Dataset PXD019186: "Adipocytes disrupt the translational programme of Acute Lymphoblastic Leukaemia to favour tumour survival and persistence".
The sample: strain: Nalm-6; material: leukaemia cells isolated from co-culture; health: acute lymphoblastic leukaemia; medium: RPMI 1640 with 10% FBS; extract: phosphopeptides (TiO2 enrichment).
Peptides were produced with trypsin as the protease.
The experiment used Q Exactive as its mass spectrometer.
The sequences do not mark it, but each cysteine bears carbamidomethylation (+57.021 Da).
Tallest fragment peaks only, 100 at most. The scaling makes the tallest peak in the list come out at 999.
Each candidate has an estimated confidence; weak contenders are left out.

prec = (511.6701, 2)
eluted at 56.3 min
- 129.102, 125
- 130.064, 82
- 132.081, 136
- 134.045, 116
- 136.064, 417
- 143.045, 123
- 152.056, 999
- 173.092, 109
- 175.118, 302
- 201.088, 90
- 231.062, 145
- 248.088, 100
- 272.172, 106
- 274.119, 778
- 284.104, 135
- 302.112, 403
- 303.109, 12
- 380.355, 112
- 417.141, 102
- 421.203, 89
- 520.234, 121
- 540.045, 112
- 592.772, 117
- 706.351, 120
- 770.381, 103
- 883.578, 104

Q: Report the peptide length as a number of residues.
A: Peptide length = 8 residues.

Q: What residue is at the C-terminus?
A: Aspartate, symbol D.

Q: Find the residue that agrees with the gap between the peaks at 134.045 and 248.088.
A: Gap of 114.043 observed, consistent with residue mass 114.043 for asparagine (N).

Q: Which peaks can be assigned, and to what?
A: y1 at 134.045, y2 at 248.088, b2 at 302.112, b3 at 417.141, y2-NH3 at 231.062, b2-H2O at 284.104, a2 at 274.119

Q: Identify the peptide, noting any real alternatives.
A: {"DWDDDQND": "very high"}

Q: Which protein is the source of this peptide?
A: T-complex protein 1 subunit theta (CCT8, P50990), residues 541 to 548.

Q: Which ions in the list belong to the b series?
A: b2 and b3.